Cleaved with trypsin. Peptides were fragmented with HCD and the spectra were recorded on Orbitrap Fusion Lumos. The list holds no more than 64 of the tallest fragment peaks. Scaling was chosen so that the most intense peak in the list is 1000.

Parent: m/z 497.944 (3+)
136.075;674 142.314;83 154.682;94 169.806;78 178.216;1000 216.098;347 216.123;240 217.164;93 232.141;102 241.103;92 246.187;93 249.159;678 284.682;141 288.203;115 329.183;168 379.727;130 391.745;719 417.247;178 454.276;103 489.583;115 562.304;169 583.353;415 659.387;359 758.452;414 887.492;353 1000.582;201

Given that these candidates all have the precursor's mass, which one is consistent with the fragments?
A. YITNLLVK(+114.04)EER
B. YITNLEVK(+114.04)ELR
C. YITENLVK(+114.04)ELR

YITNLEVK(+114.04)ELR, choice B.

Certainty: highly likely, 90%
Other contenders: YLTNLEVK(+114.04)ELR [less likely, 5%]
Peak labels under the best match: Y immonium at 136.075, int. TN at 216.098, a_2 at 249.159, y_2 at 288.203, int. ITN at 329.183, y_5²⁺ at 379.727, y_3 at 417.247, y_4 at 659.387, y_5 at 758.452, y_6 at 887.492, y_7 at 1000.582